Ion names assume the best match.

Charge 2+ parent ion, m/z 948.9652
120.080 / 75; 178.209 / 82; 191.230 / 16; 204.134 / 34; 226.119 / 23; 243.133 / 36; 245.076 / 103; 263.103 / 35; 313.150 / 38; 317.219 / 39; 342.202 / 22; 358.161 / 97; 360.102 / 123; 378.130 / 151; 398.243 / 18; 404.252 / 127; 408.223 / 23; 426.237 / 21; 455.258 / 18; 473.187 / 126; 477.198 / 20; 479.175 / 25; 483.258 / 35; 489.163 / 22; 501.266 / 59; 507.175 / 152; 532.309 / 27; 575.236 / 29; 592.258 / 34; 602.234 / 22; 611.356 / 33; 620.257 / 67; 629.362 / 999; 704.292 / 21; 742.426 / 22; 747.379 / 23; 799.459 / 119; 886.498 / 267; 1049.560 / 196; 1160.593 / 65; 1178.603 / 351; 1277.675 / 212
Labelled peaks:
| m/z | ion |
|---|---|
| 204.134 | y2 +GK |
| 317.219 | y3 +L |
| 404.252 | y4 +S |
| 532.309 | y6 +GA |
| 629.362 | y7 +P |
| 799.459 | y9 +GL |
| 886.498 | y10 +S |
| 1049.560 | y11 +Y |
| 1178.603 | y12 +E |
| 1277.675 | y13 +V |
| 263.103 | b2 +FD |
| 378.130 | b3 +D |
| 507.175 | b4 +E |
| 620.257 | b5 +L |
| 611.356 | y7-H2O |
| 1160.593 | y12-H2O |
| 489.163 | b4-H2O |
| 479.175 | a4 |
| 592.258 | a5 |
| 226.119 | internal-PGA |
| 243.133 | internal-EL |
| 245.076 | internal-DE |
| 313.150 | internal-PGAS |
| 342.202 | internal-ELV |
| 358.161 | internal-DEL |
| 360.102 | internal-DDE |
| 426.237 | internal-PGASL |
| 473.187 | internal-DDEL |
| 483.258 | internal-PGASLG |
| 120.080 | Imm-F |
ID: FDDELVEYSGLPGASLGK
Confidence in the match: 0.99
Chemical formula: C85H129N19O30 | Theoretical neutral mass: 1895.9153 Da | Matched intensity: 91% | Precursor neutral mass: 1895.916 Da | Order not fixed by the main ion series: F1-D2, G10-L11, G13-A14, G17-K18

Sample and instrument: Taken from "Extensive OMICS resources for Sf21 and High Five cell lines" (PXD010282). Species in the dataset: Spodoptera frugiperda and Trichoplusia ni. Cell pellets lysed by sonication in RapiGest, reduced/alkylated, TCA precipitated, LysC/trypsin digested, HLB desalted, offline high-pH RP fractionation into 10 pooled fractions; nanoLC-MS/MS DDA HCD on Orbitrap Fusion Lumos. Experimental condition: strain: High Five; material: cells; extract: tryptic peptides, high pH reversed-phase prefractionated; method: MaxQuant Andromeda peak list, HCD FTMS. The protein sample was treated with trypsin for digestion. These are deconvoluted peaks, so an ion of higher charge, the precursor included, can appear at its 1+ m/z.